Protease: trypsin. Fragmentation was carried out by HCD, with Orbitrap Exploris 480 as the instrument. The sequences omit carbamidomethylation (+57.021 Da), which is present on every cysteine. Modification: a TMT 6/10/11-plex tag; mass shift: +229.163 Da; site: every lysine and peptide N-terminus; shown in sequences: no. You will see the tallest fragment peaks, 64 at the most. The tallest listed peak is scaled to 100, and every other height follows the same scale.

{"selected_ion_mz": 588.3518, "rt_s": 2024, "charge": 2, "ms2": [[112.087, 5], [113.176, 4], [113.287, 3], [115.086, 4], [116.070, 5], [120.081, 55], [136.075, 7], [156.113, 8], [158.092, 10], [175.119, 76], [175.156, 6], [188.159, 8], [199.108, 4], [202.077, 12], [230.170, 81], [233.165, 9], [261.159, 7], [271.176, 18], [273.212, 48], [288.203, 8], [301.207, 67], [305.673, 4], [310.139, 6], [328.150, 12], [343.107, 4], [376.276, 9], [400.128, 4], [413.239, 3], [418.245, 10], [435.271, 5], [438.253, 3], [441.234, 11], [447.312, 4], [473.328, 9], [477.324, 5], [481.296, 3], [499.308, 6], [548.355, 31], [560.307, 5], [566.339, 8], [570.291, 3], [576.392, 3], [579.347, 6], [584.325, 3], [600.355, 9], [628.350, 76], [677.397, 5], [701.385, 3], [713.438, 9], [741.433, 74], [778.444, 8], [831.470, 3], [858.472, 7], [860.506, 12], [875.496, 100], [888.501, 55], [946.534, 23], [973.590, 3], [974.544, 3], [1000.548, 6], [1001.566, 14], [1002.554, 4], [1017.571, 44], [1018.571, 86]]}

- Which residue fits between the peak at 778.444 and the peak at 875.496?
  The spacing of 97.052 matches proline (P), whose residue mass is 97.053.

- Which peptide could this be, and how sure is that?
  APTELFIR - near certain, 99%

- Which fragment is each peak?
  875.496 = y7, 230.170 = cleaved tag, 175.119 = y1, 628.350 = b4, 741.433 = b5, 301.207 = b1, 120.081 = imm F, 888.501 = b6, 273.212 = a1, 548.355 = y4, 271.176 = y2-NH3, 328.150 = int(PTE), 860.506 = a6, 441.234 = int(PTEL), 158.092 = y1-NH3, 418.245 = y3-NH3, 233.165 = int(LF-CO), 600.355 = a4, 713.438 = a5, 778.444 = y6, 288.203 = y2, 858.472 = y7-NH3, 261.159 = int(LF), 310.139 = int(PTE-H2O), 499.308 = b3, 579.347 = parent-H2O++, 677.397 = y5, 112.087 = imm R-NH3, 435.271 = y3, 199.108 = int(PT), 701.385 = int(PTELFI), 481.296 = b3-H2O, 438.253 = y7++

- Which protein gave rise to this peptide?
  P-type Zn(2+) transporter (AOB46_14800, A0A0N0ZTF3, Chryseobacterium indologenes), residues 258 to 265; number of other genes with the same peptide: 7.

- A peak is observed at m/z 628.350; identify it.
  m/z 628.350 is identified as b4, representing the first 4 residues (APTE), charge 1+.